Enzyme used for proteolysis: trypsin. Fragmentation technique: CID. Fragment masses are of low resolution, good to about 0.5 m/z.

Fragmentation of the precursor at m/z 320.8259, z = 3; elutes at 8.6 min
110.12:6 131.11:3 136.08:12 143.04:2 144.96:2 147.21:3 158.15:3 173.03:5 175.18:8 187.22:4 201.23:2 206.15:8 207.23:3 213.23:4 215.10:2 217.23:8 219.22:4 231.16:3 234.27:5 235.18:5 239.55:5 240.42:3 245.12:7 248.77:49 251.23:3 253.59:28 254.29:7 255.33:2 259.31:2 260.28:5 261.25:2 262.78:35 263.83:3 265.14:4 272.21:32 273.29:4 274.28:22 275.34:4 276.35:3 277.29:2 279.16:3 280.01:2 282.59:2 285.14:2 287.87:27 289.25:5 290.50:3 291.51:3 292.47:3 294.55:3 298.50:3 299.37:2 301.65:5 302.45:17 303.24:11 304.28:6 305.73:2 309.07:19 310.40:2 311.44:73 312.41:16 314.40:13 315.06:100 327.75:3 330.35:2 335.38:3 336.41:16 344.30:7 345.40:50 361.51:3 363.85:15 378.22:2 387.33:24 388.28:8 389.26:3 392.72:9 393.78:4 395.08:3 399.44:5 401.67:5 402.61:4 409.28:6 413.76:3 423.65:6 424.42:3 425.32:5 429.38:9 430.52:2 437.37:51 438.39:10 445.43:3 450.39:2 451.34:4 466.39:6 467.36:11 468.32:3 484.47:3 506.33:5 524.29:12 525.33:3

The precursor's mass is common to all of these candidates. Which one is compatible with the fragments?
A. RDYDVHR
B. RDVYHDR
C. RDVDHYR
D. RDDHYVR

D
Matched b and y ions: 10 for A, 8 for B, 7 for C and 14 for D.

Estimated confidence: 99%
Peaks accounted for: 175.18: y1 +R, 274.28: y2 +V, 437.37: y3 +Y, 287.87: y4^2 +H, 345.40: y5^2 +D, 272.21: b2 +RD, 387.33: b3 +D, 524.29: b4 +H, 262.78: b4^2, 336.41: y5-18^2, 315.06: precursor-18^3, 110.12: immonium H, 136.08: immonium Y, 388.28: b3+i, 438.39: y3+i, 525.33: b4+i